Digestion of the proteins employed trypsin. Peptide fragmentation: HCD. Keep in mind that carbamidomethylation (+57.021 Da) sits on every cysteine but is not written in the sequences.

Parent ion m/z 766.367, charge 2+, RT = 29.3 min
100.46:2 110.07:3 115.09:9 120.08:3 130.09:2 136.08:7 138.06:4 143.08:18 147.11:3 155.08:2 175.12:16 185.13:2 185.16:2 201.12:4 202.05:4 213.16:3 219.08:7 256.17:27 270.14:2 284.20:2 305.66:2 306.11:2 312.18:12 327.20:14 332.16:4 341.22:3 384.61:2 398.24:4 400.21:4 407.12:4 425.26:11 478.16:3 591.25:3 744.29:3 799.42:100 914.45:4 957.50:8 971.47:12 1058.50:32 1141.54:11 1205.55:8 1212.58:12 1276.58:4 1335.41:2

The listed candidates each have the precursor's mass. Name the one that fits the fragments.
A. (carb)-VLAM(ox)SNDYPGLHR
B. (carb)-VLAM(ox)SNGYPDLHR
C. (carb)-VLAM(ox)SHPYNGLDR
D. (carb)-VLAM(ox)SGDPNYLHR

Selected: D, (carb)-VLAM(ox)SGDPNYLHR.

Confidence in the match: fairly high, 85%
Explained peaks:
- 110.07: Imm-H
- 115.09: a1
- 136.08: Imm-Y
- 143.08: b1
- 175.12: y1
- 185.13: internal LA
- 219.08: internal AM(ox)
- 256.17: b2
- 306.11: internal AM(ox)S
- 312.18: y2
- 327.20: b3
- 332.16: internal LAM(ox)
- 400.21: y6++
- 407.12: internal M(ox)SGD
- 425.26: y3
- 799.42: y6
- 914.45: y7
- 971.47: y8
- 1058.50: y9
- 1141.54: y10-CH4SO
- 1205.55: y10
- 1212.58: y11-CH4SO
- 1276.58: y11